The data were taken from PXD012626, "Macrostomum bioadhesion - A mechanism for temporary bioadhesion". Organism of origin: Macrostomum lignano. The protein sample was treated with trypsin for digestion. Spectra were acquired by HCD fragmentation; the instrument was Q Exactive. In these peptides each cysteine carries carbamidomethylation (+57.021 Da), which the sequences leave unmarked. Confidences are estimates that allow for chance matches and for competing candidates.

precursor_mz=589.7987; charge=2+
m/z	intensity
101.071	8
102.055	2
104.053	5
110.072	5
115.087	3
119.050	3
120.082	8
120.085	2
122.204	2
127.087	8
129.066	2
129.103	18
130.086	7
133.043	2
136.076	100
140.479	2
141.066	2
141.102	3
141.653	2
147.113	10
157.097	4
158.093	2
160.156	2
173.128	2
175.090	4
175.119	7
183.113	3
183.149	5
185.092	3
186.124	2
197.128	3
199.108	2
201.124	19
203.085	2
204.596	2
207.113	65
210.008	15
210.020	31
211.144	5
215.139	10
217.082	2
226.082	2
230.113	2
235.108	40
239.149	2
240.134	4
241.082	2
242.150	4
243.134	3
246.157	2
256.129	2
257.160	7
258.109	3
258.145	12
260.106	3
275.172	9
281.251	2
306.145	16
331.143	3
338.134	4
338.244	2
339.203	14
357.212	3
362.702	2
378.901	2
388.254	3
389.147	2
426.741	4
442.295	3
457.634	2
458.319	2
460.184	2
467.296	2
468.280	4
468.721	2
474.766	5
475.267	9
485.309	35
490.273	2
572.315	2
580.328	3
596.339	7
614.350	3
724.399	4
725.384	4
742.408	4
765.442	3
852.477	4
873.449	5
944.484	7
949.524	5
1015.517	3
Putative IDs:
1. YAAMQEPLQK, probability 99%
PTMs: none
Chemical formula: C52H83N13O16S
Source protein: Spectrin alpha chain (A0A1I8HD84)
Position in protein: 773-782
Fragment ions: 101.071: imm. Q, 102.055: imm. E, 104.053: imm. M, 129.103: y1-H2O, 130.086: y1-NH3, 136.076: imm. Y, 147.113: y1, 175.090: internal AM-CO, 183.149: internal PL-CO, 203.085: internal AM, 207.113: a2, 211.144: internal PL, 230.113: internal QE-CO, 235.108: b2, 242.150: internal LQ, 257.160: y2-H2O, 258.109: internal QE, 258.145: y2-NH3, 260.106: internal MQ, 275.172: y2, 306.145: b3, 331.143: internal AMQ, 339.203: internal PLQ, 362.702: y6-H2O++, 388.254: y3, 389.147: internal MQE, 460.184: internal AMQE, 467.296: y4-H2O, 468.280: y4-NH3, 485.309: y4, 596.339: y5-H2O, 614.350: y5, 724.399: y6-H2O, 725.384: y6-NH3, 742.408: y6, 873.449: y7, 944.484: y8, 1015.517: y9